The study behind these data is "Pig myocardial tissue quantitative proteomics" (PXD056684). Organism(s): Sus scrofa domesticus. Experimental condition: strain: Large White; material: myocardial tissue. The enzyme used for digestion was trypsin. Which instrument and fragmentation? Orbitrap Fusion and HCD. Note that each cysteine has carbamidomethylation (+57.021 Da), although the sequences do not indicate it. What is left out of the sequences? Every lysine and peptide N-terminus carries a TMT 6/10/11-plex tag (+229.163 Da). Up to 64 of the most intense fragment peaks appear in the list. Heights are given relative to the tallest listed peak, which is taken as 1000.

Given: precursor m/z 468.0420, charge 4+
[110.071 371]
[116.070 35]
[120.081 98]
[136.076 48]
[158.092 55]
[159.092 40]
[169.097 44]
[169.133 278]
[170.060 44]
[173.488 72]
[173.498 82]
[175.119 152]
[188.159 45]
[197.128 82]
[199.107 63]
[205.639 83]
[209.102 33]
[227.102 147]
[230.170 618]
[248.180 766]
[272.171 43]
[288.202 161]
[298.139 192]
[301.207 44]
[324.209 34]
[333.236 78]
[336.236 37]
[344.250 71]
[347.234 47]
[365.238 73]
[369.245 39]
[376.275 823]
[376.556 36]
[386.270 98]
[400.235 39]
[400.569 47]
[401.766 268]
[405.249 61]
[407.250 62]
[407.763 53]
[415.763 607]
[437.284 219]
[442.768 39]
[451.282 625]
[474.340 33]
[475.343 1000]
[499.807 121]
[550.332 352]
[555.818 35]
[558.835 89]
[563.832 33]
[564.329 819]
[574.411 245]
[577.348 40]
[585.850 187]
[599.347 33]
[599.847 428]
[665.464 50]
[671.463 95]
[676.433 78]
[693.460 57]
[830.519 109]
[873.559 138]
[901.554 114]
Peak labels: y1+ 376.28, y2+ 475.34, y3+ 574.41, y4+ 671.46, y4++ 336.24, b1+ 386.27, b4+ 693.46, b4++ 347.23, b5+ 830.52, b5++ 415.76, b6+ 901.55, b6++ 451.28, b7++ 499.81, b8++ 564.33, b8+++ 376.56, b9++ 599.85, b9+++ 400.24, b4-NH3+ 676.43, b5-NH3++ 407.25, b6-NH3++ 442.77, b8-NH3++ 555.82, a4+ 665.46, a6+ 873.56, internal AP 169.10, internal PV-CO 169.13, internal PV 197.13, internal PE-CO 199.11, internal HA 209.10, internal PE 227.10, internal APE 298.14, H immonium 110.07, tag ion 230.17, b9+++ 13C 400.57
Interpretation: RPPLHAPEAPVVK [near certain, 99%]
Mods: only the fixed ones
Elemental formula: C81[13C]8H147N21[15N]2O20
Intensity explained: 69%
Backbone bonds with an ion: 10 of 12
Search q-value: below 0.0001
Neutral mass: 1868.139 Da
Residues the ladder does not order: P2-L4